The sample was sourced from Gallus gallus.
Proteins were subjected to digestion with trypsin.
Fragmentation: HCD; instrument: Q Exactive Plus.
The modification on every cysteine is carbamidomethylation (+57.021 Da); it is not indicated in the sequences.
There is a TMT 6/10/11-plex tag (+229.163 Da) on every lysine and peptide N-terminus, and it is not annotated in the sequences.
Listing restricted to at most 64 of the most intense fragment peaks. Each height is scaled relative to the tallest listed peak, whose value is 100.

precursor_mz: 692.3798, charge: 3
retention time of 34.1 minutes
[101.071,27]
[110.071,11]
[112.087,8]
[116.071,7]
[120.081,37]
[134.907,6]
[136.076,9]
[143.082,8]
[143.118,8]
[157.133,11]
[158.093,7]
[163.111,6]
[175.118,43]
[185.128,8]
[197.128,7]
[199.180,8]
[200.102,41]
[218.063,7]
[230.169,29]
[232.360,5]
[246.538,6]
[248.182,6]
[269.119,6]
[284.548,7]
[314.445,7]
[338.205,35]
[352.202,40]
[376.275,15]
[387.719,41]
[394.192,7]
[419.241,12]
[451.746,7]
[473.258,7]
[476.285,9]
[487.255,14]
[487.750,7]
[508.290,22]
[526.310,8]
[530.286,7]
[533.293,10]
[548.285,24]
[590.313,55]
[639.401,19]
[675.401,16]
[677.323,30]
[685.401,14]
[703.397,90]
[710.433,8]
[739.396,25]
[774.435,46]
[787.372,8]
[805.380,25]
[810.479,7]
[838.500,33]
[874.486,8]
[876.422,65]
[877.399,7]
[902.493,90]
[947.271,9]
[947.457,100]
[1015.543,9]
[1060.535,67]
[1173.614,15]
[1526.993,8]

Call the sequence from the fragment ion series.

Charge 3+ and m/z 692.3798 put the neutral mass of the precursor at 2074.118 Da.

The y ladder begins at 19.018 (water plus a proton) and is read from the C-terminus:
y1 175.118: +156.100 = R
y3 419.241: +244.123 = maybe F + P, or L/I + M; order not shown
y4 548.285: +129.044 = E
y5 677.323: +129.038 = E
y6 805.380: +128.057 = Q
y7 876.422: +71.042 = A
y8 947.457: +71.035 = A
y9 1060.535: +113.078 = L/I
y10 1173.614: +113.079 = L/I
From the last y ion to the intact peptide (MH+): 901.51 = a gap that this step does not resolve

b fragments, read from the N-terminus, starting with one proton (1.007):
b? 533.293: +532.286 = maybe M(+15.99) + R, after taking off the terminal +229.16; order not shown
b? 590.313: +57.020 = G
b? 703.397: +113.084 = L/I
b? 774.435: +71.038 = A
b? 902.493: +128.058 = Q

These steps get as far as <532.286>GLAQLLAAQEE<244.123>R, leaving the gaps open. I and L are not distinguished.

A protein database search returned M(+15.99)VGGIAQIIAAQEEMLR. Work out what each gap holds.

532.286 = (+229.16)-M(+15.99)VG (calculated 532.288)
244.123 = ML (calculated 244.125)
Total: 2074.112 Da calculated, 2074.118 Da from the precursor.

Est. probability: 99%
Fragment matches: y8 (947.46); b7 (902.49); b5 (703.40); y9 (1060.54); y7 (876.42); b4 (590.31); b6 (774.44); y1 (175.12); internal-AQ (200.10); y5 (677.32); intact tag (230.17); immonium Q (101.07); y6 (805.38); y4 (548.29); b5-CH4SO (639.40); a5 (675.40); y10 (1173.61); y3 (419.24); internal-IA-CO (157.13); b3 (533.29); internal-IA (185.13); y6-H2O (787.37); immonium R-NH3 (112.09); internal-AA (143.08); b6-CH4SO (710.43); y6-H2O^2+ (394.19); y1-NH3 (158.09)